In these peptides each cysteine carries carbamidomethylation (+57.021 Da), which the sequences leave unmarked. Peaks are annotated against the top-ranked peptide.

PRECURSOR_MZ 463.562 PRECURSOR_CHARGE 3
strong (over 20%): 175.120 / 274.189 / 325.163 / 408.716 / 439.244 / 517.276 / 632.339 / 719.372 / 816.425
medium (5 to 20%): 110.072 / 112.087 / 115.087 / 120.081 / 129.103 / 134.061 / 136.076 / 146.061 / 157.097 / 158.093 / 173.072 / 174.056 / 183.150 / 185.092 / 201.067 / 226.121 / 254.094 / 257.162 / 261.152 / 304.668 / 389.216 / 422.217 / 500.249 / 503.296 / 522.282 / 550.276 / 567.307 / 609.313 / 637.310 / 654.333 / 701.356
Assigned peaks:
112.09	imm R-NH3
158.09	a2
175.12	y1
226.12	int(PQ)
257.16	y2-NH3
274.19	y2
325.16	b3-NH3
389.22	y3
422.22	b4-NH3
439.24	b4
500.25	y4-NH3
517.28	y4
550.28	b5-NH3
567.31	b5
637.31	b6-NH3
654.33	b6
Interpretation: QGRPQSW[Dioxidation]QDVR
Conf.: fairly confident
Modifications: dioxidation on W7; Monoisotopic mass: 1387.6593 Da; Backbone bonds with an ion: 7 of 10; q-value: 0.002; Protein: Laminin subunit beta-3 (LAMB3, Q13751); Protein positions: 162-172; Taxon: Homo sapiens; Measured neutral mass: 1387.664 Da; Order not shown by the fragments: Q1-P4

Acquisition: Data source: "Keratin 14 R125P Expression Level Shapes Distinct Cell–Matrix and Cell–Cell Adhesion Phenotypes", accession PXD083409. The sample under study is from Homo sapiens. Experimental condition: material: integrin adhesion complexes from keratinocytes; time: 72 h culture; extract: DTBP-crosslinked integrin adhesion complex isolation, in-gel trypsin digestion. Proteins were digested with trypsin. Instrument: Q Exactive HF.